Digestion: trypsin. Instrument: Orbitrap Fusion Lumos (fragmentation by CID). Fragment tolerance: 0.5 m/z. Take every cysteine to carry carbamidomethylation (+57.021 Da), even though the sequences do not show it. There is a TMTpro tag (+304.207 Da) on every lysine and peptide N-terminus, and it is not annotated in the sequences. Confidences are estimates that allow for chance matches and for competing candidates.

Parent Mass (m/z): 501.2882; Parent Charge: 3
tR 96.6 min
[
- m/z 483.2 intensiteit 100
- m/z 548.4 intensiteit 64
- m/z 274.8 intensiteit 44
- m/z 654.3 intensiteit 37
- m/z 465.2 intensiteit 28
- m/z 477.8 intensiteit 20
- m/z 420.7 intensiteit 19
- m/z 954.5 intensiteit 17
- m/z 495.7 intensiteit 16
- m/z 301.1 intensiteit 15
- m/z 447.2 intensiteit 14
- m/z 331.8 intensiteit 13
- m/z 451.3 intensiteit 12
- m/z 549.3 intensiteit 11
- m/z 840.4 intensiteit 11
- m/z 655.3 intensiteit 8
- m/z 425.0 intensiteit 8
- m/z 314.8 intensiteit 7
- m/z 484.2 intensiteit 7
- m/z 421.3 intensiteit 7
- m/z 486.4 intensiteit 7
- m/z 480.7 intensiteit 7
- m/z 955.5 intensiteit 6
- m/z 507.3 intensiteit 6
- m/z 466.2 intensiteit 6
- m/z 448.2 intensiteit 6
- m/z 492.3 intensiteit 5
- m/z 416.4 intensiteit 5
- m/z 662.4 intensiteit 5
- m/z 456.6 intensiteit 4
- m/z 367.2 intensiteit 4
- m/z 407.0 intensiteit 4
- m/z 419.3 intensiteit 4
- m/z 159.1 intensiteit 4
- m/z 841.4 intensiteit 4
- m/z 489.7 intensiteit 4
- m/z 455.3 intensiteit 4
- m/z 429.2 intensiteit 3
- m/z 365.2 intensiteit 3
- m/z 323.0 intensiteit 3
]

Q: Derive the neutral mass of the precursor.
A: Multiplying (m/z − 1.00728) by 3 gives a neutral mass of 1500.843 Da.

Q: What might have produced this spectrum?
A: MAFWNPK [99%]

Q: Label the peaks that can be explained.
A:
  451.3 y1
  548.4 y2
  274.8 y2++
  662.4 y3
  331.8 y3++
  425.0 y4++
  507.3 b2
  654.3 b3
  840.4 b4
  420.7 b4++
  954.5 b5
  477.8 b5++
  495.7 precursor-H2O+++
  159.1 imm(W)
  549.3 y2 M+1
  655.3 b3 M+1
  841.4 b4 M+1
  955.5 b5 M+1

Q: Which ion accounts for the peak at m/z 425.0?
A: The m/z 425.0 peak is y4++, meaning the last 4 residues (WNPK), charge 2+.

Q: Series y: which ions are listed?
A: y1, y2, y3 and y4.